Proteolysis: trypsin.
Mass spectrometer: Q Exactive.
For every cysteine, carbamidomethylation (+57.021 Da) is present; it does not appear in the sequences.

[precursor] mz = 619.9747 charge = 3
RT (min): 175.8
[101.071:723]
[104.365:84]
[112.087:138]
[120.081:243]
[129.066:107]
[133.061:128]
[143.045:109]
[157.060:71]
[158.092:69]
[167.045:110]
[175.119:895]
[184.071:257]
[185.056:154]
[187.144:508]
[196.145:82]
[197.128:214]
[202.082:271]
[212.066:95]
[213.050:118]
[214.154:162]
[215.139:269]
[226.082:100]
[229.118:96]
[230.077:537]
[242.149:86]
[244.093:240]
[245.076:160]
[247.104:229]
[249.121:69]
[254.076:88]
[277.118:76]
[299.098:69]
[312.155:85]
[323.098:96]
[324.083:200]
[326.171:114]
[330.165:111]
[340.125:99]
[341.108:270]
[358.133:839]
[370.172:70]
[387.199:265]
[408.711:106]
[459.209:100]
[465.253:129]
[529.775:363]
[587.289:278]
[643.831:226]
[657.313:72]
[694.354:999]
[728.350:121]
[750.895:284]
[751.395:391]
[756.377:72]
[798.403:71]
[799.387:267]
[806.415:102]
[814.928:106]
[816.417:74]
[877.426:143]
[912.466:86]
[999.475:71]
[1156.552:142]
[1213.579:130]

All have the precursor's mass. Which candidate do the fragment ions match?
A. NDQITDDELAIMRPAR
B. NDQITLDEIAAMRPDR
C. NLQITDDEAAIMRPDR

B, sequence NDQITLDEIAAMRPDR. Match counts for b and y ions: 7 for A, 13 for B and 5 for C.

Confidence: secure
Fragment matches: 101.071 [imm(Q)]; 112.087 [imm(R-NH3)]; 158.092 [y1-NH3]; 175.119 [y1]; 187.144 [IT-CO internal]; 197.128 [IT-H2O internal]; 202.082 [a2]; 212.066 [b2-H2O]; 213.050 [b2-NH3]; 214.154 [QI-CO internal]; 215.139 [IT internal]; 229.118 [LD internal]; 230.077 [b2]; 242.149 [QI internal]; 244.093 [DQ internal]; 245.076 [DE internal]; 312.155 [TLD-H2O internal]; 330.165 [TLD internal]; 340.125 [b3-H2O]; 341.108 [b3-NH3]; 358.133 [b3]; 370.172 [y3-NH3]; 387.199 [y3]; 408.711 [y7^2]; 459.209 [TLDE internal]; 465.253 [y8^2]; 529.775 [y9^2]; 587.289 [y10^2]; 643.831 [y11^2]; 657.313 [y5-NH3]; 694.354 [y12^2]; 728.350 [y6-NH3]; 750.895 [y13^2]; 751.395 [y13^2 13C]; 798.403 [y7-H2O]; 799.387 [y7-NH3]; 806.415 [y14-NH3^2]; 814.928 [y14^2]; 816.417 [y7]; 912.466 [y8-NH3]; 1156.552 [y10-NH3]